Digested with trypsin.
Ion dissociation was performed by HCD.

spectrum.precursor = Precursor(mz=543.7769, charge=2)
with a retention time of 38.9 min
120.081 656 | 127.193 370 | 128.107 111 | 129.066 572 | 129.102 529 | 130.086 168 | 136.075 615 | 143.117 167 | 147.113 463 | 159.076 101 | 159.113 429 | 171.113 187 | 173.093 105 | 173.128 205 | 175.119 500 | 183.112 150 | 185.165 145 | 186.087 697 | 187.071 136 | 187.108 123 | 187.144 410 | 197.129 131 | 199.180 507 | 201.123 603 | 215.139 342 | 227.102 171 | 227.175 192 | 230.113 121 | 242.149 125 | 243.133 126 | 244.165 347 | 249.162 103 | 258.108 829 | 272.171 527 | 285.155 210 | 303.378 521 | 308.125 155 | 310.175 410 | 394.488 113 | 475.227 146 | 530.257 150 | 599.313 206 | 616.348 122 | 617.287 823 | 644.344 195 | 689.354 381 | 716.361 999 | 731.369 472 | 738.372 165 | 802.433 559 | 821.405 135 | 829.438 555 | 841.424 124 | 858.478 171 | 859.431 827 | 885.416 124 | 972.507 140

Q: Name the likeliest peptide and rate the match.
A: AGEIVSGYYK
Conf.: almost certain

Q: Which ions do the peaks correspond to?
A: {"y1": 147.113, "y2": 310.175, "y4": 530.257, "y5": 617.287, "y6": 716.361, "y7": 829.438, "b2": 129.066, "b3": 258.108, "y1-H2O": 129.102, "y1-NH3": 130.086, "a3": 230.113, "int SGY": 308.125, "imm. Y": 136.075}

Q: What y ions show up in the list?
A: y1, y2, y4, y5, y6 and y7.

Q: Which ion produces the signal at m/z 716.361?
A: Assignment for m/z 716.361: y6, i.e. the last 6 residues (VSGYYK), charge 1+.